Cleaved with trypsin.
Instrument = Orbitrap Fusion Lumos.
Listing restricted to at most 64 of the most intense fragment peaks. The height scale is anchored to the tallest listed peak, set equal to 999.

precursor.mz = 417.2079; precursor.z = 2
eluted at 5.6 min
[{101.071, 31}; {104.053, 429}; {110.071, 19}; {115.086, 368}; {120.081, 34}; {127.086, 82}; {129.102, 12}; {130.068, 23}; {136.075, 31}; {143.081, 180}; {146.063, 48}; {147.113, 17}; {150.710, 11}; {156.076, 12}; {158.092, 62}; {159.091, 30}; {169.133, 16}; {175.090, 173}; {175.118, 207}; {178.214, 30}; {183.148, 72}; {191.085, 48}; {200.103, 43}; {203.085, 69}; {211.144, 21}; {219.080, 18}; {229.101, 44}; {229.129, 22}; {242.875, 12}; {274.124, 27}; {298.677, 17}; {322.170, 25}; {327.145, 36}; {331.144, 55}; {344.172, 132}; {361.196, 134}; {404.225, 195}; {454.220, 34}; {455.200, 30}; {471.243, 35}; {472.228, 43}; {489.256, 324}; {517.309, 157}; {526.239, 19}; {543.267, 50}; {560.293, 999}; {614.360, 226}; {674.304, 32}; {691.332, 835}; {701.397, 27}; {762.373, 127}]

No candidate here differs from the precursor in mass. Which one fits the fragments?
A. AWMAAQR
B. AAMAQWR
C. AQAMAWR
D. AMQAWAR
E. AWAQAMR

B, peptide AAMAQWR. How many b and y ions match? 2 for A, 8 for B, 4 for C, 4 for D and 2 for E.

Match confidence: near certain, 99%
Marked peaks: y1 = 175.118 | y2 = 361.196 | y3 = 489.256 | y4 = 560.293 | y5 = 691.332 | y6 = 762.373 | b2 = 143.081 | b3 = 274.124 | y1-NH3 = 158.092 | y2-NH3 = 344.172 | y3-H2O = 471.243 | y3-NH3 = 472.228 | y4-NH3 = 543.267 | y5-NH3 = 674.304 | b4-H2O = 327.145 | a2 = 115.086 | int. AM-CO = 175.090 | int. AQ = 200.103 | int. AM = 203.085 | int. MAQ = 331.144 | imm. Q = 101.071 | imm. M = 104.053 | imm. W = 159.091